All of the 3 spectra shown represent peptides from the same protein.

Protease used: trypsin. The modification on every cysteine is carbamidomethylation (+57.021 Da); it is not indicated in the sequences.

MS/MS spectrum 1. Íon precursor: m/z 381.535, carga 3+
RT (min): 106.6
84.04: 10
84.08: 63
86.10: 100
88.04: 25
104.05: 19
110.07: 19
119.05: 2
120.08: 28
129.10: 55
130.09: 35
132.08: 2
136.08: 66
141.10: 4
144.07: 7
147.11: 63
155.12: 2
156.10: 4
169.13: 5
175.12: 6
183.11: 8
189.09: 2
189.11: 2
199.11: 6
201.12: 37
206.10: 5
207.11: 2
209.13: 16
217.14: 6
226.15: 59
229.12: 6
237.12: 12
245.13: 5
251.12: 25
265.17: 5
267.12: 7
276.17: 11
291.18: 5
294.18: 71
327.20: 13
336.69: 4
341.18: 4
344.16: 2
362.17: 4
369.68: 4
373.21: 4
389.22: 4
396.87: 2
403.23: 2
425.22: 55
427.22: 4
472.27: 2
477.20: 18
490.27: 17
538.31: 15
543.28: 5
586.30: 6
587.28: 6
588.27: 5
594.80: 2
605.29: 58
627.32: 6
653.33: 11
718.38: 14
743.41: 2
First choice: KPTYDLMFK - 99%
Annotation:
84.04: 10 = n/a
84.08: 63 = Imm-K-NH3
86.10: 100 = Imm-L/I
88.04: 25 = Imm-D
104.05: 19 = Imm-M
110.07: 19 = n/a
119.05: 2 = n/a
120.08: 28 = Imm-F
129.10: 55 = y1-H2O+
130.09: 35 = y1-NH3+
132.08: 2 = n/a
136.08: 66 = Imm-Y
141.10: 4 = n/a
144.07: 7 = n/a
147.11: 63 = y1+
155.12: 2 = n/a
156.10: 4 = n/a
169.13: 5 = n/a
175.12: 6 = n/a
183.11: 8 = n/a
189.09: 2 = n/a
189.11: 2 = n/a
199.11: 6 = PT internal
201.12: 37 = DL-CO internal
206.10: 5 = n/a
207.11: 2 = n/a
209.13: 16 = b2-NH3+
217.14: 6 = LM-CO internal
226.15: 59 = b2+
229.12: 6 = DL internal
237.12: 12 = b4-NH3++
245.13: 5 = LM internal
251.12: 25 = n/a
265.17: 5 = n/a
267.12: 7 = n/a
276.17: 11 = y2-H2O+
291.18: 5 = n/a
294.18: 71 = y2+
327.20: 13 = b3+
336.69: 4 = n/a
341.18: 4 = n/a
344.16: 2 = PTY-H2O internal
362.17: 4 = PTY internal
369.68: 4 = n/a
373.21: 4 = n/a
389.22: 4 = n/a
396.87: 2 = n/a
403.23: 2 = n/a
425.22: 55 = y3+
427.22: 4 = n/a
472.27: 2 = n/a
477.20: 18 = PTYD internal
490.27: 17 = b4+
538.31: 15 = y4+
543.28: 5 = n/a
586.30: 6 = n/a
587.28: 6 = b5-H2O+
588.27: 5 = b5-NH3+
594.80: 2 = n/a
605.29: 58 = b5+
627.32: 6 = n/a
653.33: 11 = y5+
718.38: 14 = b6+
743.41: 2 = n/a

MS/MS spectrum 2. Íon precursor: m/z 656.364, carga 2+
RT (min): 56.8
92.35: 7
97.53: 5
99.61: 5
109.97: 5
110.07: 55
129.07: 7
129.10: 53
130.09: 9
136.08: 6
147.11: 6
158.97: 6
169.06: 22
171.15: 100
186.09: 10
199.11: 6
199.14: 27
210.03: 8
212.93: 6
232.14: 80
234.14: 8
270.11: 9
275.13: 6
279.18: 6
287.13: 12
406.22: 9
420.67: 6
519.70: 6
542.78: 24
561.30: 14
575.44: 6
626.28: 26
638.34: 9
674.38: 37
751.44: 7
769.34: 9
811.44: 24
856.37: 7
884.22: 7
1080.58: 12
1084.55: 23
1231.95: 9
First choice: KVCLHLITDGR - 99%
Annotation:
92.35: 7 = n/a
97.53: 5 = n/a
99.61: 5 = n/a
109.97: 5 = n/a
110.07: 55 = Imm-H
129.07: 7 = n/a
129.10: 53 = n/a
130.09: 9 = n/a
136.08: 6 = n/a
147.11: 6 = n/a
158.97: 6 = n/a
169.06: 22 = n/a
171.15: 100 = n/a
186.09: 10 = n/a
199.11: 6 = n/a
199.14: 27 = n/a
210.03: 8 = n/a
212.93: 6 = n/a
232.14: 80 = y2+
234.14: 8 = n/a
270.11: 9 = n/a
275.13: 6 = n/a
279.18: 6 = n/a
287.13: 12 = n/a
406.22: 9 = y7++
420.67: 6 = n/a
519.70: 6 = n/a
542.78: 24 = y9++
561.30: 14 = y5+
575.44: 6 = n/a
626.28: 26 = n/a
638.34: 9 = b5+
674.38: 37 = y6+
751.44: 7 = n/a
769.34: 9 = n/a
811.44: 24 = y7+
856.37: 7 = n/a
884.22: 7 = n/a
1080.58: 12 = b9+
1084.55: 23 = y9+
1231.95: 9 = n/a

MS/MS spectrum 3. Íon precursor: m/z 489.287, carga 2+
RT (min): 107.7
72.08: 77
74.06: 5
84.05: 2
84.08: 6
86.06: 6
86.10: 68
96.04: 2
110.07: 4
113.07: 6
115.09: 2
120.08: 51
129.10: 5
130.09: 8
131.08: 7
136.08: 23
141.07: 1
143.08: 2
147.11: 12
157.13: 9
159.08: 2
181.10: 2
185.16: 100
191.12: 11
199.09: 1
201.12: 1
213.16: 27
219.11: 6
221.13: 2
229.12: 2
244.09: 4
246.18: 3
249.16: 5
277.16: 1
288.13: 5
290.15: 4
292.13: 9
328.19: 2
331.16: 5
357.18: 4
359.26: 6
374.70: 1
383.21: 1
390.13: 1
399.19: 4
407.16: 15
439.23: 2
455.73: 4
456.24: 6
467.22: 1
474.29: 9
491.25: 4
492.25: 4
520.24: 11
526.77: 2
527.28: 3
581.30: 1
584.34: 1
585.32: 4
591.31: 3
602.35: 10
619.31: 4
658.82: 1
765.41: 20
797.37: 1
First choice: VLYQDLVK - 99%
Annotation:
72.08: 77 = Imm-V
74.06: 5 = n/a
84.05: 2 = Imm-Q-NH3
84.08: 6 = Imm-K-NH3
86.06: 6 = n/a
86.10: 68 = Imm-L/I
96.04: 2 = n/a
110.07: 4 = n/a
113.07: 6 = n/a
115.09: 2 = n/a
120.08: 51 = n/a
129.10: 5 = y1-H2O+
130.09: 8 = y1-NH3+
131.08: 7 = n/a
136.08: 23 = Imm-Y
141.07: 1 = n/a
143.08: 2 = n/a
147.11: 12 = y1+
157.13: 9 = n/a
159.08: 2 = n/a
181.10: 2 = n/a
185.16: 100 = a2+
191.12: 11 = n/a
199.09: 1 = n/a
201.12: 1 = DL-CO internal
213.16: 27 = b2+
219.11: 6 = n/a
221.13: 2 = n/a
229.12: 2 = DL internal
244.09: 4 = QD internal
246.18: 3 = y2+
249.16: 5 = LY-CO internal
277.16: 1 = LY internal
288.13: 5 = n/a
290.15: 4 = n/a
292.13: 9 = YQ internal
328.19: 2 = DLV internal
331.16: 5 = n/a
357.18: 4 = QDL internal
359.26: 6 = y3+
374.70: 1 = y6-NH3++
383.21: 1 = y6++
390.13: 1 = n/a
399.19: 4 = n/a
407.16: 15 = YQD internal
439.23: 2 = n/a
455.73: 4 = n/a
456.24: 6 = n/a
467.22: 1 = n/a
474.29: 9 = y4+
491.25: 4 = n/a
492.25: 4 = n/a
520.24: 11 = LYQD internal
526.77: 2 = n/a
527.28: 3 = n/a
581.30: 1 = n/a
584.34: 1 = y5-H2O+
585.32: 4 = y5-NH3+
591.31: 3 = a5+
602.35: 10 = y5+
619.31: 4 = b5+
658.82: 1 = n/a
765.41: 20 = y6+
797.37: 1 = n/a

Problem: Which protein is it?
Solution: 2,3-bisphosphoglycerate-independent phosphoglycerate mutase (gpmI, P56196, Helicobacter pylori).

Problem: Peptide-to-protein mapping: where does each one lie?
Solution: KPTYDLMFK (29-37), VLYQDLVK (73-80), KVCLHLITDGR (137-147).

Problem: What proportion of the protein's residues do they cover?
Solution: 6% (28 of 491 residues).